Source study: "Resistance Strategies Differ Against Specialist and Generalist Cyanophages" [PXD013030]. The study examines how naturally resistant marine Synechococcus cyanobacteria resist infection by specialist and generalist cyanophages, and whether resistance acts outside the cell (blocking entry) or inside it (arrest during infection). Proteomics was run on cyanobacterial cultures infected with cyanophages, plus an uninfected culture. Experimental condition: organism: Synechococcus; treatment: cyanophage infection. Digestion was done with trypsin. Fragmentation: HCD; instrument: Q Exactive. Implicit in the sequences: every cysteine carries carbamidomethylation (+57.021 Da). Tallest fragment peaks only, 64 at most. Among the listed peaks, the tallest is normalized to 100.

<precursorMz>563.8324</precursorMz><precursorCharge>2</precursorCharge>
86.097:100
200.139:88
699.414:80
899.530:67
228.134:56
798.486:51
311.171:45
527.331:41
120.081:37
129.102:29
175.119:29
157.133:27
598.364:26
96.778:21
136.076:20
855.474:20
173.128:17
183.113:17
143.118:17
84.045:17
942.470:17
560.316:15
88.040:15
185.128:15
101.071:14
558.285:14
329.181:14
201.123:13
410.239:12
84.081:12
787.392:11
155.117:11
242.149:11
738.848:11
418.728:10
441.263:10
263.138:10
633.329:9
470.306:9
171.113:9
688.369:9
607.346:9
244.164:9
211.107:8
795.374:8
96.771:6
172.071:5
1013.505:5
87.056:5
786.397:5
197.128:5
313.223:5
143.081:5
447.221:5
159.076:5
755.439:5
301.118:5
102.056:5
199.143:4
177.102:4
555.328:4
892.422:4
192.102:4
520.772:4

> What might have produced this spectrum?
NLTVTAGPVVR
Probability: 99%
Lower-ranked matches: n/a

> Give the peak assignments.
86.097 immonium L/I, 87.056 a(1), 173.128 int TV-CO, 175.119 y(1), 183.113 int TV-H2O, 197.128 int PV, 199.143 int VV, 200.139 a(2), 201.123 int TV, 211.107 b(2)-NH3, 228.134 b(2), 311.171 b(3)-H2O, 329.181 b(3), 410.239 b(4)-H2O, 441.263 y(9)-H2O++, 470.306 y(4), 527.331 y(5), 598.364 y(6), 699.414 y(7), 798.486 y(8), 899.530 y(9)

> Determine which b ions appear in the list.
b2 and b3.